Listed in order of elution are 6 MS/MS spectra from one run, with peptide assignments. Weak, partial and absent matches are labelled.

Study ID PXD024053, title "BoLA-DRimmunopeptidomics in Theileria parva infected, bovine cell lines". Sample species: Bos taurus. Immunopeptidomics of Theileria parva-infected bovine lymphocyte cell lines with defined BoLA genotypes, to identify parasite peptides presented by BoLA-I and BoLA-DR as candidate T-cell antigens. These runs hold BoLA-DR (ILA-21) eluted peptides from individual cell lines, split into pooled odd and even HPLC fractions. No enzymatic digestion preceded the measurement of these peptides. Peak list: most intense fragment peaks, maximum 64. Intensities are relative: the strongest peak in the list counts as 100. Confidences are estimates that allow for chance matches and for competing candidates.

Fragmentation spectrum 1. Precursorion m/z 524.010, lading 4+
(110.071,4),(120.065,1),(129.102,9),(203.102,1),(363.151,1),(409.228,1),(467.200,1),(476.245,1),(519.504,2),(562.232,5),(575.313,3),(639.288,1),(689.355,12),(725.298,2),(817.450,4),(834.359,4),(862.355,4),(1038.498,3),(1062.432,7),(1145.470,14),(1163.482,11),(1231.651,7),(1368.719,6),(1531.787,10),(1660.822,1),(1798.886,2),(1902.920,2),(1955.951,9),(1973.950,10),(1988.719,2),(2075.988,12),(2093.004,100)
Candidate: HGTHEYHAETIKNVREAT
P(correct): 0.99
Lower-ranked matches: nothing close
PTMs: none | Molecular formula: C89H137N29O30 | Calculated mass: 2092.0086 Da | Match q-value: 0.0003 | Precursor neutral mass: 2092.011 Da
Assigned peaks: immonium H 110.071, y1 120.065, b6^2 363.151, y7^2 409.228, b8^2 467.200, y4 476.245, prec-18^4 519.504, b5 562.232, y5 575.313, y6 689.355, b6 725.298, y7 817.450, a7 834.359, b7 862.355, b9 1062.432, b10-18 1145.470, b10 1163.482, y11 1231.651, y12 1368.719, y13 1531.787, y14 1660.822, b16 1902.920, y17 1955.951, b17 1973.950, prec 2093.004

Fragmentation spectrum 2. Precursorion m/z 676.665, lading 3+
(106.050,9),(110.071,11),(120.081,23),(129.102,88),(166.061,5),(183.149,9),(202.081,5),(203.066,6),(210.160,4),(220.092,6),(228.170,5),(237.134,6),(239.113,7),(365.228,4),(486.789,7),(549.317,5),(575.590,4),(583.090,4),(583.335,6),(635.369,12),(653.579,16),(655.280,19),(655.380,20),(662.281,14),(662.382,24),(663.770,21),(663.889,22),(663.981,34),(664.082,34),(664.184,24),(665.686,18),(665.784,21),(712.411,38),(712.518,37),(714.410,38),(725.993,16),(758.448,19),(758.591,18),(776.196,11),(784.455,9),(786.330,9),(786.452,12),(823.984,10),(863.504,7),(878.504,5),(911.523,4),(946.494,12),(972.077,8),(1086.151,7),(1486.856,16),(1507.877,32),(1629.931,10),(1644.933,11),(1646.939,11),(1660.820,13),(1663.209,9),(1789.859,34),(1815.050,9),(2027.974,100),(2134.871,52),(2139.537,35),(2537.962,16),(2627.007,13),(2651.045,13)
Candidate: THEYHAETIKNVREATE
P(correct): 0.60
Lower-ranked matches: nothing close
Precursor neutral mass: 2026.973 Da
Assigned peaks: immonium H 110.071, b2 239.113, y8 946.494, y14 1660.820, y15 1789.859, prec 2027.974

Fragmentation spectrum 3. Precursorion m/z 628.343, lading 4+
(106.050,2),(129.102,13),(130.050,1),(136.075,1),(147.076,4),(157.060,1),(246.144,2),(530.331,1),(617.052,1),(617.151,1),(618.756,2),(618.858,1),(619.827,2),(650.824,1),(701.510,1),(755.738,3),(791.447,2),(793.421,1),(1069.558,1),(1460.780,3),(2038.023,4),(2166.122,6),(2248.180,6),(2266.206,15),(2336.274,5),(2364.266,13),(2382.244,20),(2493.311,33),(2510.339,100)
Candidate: KDDEVQVVRGHYKGQQIGKVVQ
P(correct): 0.90
Lower-ranked matches: nothing close
PTMs: none | Molecular formula: C109H180N34O34 | Calculated mass: 2509.3401 Da | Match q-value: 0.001 | Precursor neutral mass: 2509.343 Da
Assigned peaks: y1-17 130.050, immonium Y 136.075, y1 147.076, y2 246.144, y5 530.331, b20^3 755.738, b9 1069.558, b18 2038.023, b19 2166.122, b20-17 2248.180, a21 2336.274, b21 2364.266, y21 2382.244, prec 2510.339

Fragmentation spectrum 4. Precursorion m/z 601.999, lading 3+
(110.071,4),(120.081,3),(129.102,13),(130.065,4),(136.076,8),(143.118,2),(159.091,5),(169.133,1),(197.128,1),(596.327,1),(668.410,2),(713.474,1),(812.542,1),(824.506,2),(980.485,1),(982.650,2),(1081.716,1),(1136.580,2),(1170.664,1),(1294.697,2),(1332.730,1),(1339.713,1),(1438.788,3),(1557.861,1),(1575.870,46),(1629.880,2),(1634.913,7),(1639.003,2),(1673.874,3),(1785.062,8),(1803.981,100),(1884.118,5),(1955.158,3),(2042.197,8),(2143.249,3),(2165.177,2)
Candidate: LDSRFVFDRPLPVSR
P(correct): 0.90
Lower-ranked matches: nothing close
PTMs: none | Molecular formula: C82H130N24O22 | Calculated mass: 1802.9792 Da | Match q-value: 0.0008 | Precursor neutral mass: 1802.975 Da
Assigned peaks: immonium F 120.081, prec-17^3 596.327, y6 668.410, y7 824.506, b8 980.485, b9 1136.580, y11 1332.730, y13-18 1557.861, y13 1575.870, b14 1629.880, y14-17 1673.874, prec 1803.981

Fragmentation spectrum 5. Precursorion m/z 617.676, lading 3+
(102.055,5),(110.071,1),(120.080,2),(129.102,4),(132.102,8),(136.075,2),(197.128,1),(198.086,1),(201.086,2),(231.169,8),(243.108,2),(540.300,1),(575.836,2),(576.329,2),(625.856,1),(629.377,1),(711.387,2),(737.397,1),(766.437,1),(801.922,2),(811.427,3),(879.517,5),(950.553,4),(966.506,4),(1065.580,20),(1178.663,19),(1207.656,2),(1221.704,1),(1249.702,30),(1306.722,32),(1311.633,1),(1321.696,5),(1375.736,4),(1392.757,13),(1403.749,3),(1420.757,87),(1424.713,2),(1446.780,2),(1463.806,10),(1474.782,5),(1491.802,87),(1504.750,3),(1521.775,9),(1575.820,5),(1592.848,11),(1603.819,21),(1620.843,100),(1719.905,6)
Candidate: VPLYRHIADLAGNAEVI
P(correct): 0.99
Lower-ranked matches: nothing close
PTMs: none | Molecular formula: C84H135N23O24 | Calculated mass: 1850.0050 Da | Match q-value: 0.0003 | Precursor neutral mass: 1850.006 Da
Assigned peaks: immonium E 102.055, immonium H 110.071, y1 132.102, immonium Y 136.075, b2 197.128, int AE 201.086, y2 231.169, int AGN 243.108, b5 629.377, b14-18^2 737.397, b6 766.437, b15-18^2 801.922, b7 879.517, b8 950.553, b9 1065.580, b10 1178.663, a11 1221.704, b11 1249.702, b12 1306.722, b13-17 1403.749, b13 1420.757, a14 1463.806, b14-17 1474.782, b14 1491.802, a15 1592.848, b15-17 1603.819, b15 1620.843, b16 1719.905

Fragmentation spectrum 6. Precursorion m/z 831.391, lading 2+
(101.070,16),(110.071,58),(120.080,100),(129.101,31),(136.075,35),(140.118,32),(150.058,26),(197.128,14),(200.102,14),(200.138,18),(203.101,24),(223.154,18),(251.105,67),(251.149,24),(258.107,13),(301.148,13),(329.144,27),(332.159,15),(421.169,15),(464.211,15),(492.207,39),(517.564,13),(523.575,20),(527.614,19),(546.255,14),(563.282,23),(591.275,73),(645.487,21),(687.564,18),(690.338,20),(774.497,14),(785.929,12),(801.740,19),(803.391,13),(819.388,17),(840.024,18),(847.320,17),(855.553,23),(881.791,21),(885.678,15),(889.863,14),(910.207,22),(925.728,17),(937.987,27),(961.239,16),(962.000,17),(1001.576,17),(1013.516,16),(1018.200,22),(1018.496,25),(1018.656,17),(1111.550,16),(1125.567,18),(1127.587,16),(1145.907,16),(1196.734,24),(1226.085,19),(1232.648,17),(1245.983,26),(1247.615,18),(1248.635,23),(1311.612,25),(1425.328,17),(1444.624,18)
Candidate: AGAEYVVESTGVFTTM
P(correct): 0.99
Lower-ranked matches: nothing close
PTMs: none | Molecular formula: C73H112N16O26S | Calculated mass: 1660.7654 Da | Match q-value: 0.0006 | Precursor neutral mass: 1660.767 Da
Assigned peaks: a2 101.070, immonium F 120.080, immonium Y 136.075, y1 150.058, b3 200.102, y2 251.105, int GAE 258.107, a4 301.148, b4 329.144, int GAEY 421.169, a5 464.211, b5 492.207, a6 563.282, b6 591.275, b7 690.338, b8 819.388